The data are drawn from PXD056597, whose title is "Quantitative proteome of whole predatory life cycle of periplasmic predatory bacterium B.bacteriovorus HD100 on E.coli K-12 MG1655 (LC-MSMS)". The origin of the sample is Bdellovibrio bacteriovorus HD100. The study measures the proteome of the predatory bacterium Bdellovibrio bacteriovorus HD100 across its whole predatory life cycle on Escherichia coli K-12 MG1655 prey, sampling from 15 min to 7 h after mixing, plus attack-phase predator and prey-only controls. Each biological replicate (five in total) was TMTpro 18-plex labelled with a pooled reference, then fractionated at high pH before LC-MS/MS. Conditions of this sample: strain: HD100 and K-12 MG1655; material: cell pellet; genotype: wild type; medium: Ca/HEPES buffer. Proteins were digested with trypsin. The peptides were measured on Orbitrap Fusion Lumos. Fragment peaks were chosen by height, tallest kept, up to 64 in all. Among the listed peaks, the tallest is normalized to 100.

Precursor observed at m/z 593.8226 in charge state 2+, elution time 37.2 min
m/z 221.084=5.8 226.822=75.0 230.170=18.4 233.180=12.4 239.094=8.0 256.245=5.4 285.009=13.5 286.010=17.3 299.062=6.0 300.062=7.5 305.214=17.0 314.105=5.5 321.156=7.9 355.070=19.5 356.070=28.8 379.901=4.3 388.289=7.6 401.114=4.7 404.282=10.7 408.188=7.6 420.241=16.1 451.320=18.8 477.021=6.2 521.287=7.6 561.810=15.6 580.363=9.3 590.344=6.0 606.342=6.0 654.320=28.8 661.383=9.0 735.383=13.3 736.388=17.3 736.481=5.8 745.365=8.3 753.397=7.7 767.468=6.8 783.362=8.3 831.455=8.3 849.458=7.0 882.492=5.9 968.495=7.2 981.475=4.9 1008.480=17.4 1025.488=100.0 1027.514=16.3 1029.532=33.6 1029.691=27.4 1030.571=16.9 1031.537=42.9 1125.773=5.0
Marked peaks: y6 at 654.32, y7 +E at 783.36, b1 +(tmtpro)-V at 404.28, b3 +EG at 590.34, b4 +A at 661.38, b6 +TS at 849.46, y2-NH3 at 321.16, y3-NH3 at 408.19, b6-H2O at 831.46, cleaved tag at 305.21
Match: (tmtpro)-VEGATSYR
Confidence: 90%
Not ruled out: none found
Modified residues: a TMTpro tag on the N-terminus | Molecular formula: C45[13C]7H84N12[15N]2O17 | Matched intensity: 14% | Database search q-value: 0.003 | Protein's organism: Bdellovibrio bacteriovorus | Order not fixed by the main ion series: T5-S6, Y7-R8